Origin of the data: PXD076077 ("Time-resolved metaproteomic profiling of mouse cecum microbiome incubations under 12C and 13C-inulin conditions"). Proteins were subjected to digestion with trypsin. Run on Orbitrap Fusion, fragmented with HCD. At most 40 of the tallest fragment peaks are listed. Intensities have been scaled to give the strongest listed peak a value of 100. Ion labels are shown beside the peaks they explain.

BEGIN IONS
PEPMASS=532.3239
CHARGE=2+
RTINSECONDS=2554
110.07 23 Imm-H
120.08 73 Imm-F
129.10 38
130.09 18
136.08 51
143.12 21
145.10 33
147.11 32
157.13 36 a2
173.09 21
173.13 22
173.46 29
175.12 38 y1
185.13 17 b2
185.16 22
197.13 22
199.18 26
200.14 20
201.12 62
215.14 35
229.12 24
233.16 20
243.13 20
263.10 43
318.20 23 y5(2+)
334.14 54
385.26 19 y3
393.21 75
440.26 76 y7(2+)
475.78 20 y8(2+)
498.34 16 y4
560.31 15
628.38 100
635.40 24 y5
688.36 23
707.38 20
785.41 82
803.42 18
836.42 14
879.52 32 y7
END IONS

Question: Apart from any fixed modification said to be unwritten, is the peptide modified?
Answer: No reportable modification.

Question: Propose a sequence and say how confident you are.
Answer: IAPFHLPIR (firm)

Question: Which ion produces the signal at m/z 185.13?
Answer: m/z 185.13 represents b2, namely the first 2 residues (IA), charge 1+.

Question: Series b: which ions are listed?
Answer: b2.